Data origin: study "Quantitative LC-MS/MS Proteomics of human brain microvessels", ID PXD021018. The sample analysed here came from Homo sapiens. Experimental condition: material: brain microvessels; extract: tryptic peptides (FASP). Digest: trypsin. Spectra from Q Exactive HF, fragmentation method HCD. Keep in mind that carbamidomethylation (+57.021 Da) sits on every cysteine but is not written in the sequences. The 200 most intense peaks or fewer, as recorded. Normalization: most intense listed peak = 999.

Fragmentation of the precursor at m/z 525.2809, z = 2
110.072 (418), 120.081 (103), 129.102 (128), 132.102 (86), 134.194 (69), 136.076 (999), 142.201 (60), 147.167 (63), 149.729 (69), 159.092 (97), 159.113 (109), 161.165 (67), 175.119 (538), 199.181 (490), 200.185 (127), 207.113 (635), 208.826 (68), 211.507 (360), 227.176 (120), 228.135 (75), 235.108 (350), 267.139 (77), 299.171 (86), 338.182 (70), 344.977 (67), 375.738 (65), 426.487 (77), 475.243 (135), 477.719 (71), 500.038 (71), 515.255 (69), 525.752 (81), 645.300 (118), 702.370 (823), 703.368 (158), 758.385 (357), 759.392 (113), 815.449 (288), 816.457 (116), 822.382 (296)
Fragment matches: y1 = 175.12, y2 = 338.18, y3 = 475.24, y6 = 702.37, y7 = 815.45, b2 = 235.11, a2 = 207.11, internal IGG = 228.14, imm(H) = 110.07, imm(Y) = 136.08, y6 isotope = 703.37, y7 isotope = 816.46
ID: AYIGGIHYR
Match confidence: almost certain
Error: +1.7 ppm
Intensity explained: 56%
Backbone bonds with an ion: 5 of 8
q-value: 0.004
Taxon: Homo sapiens
Residues whose order the peaks leave open: A1-Y2, G4-I6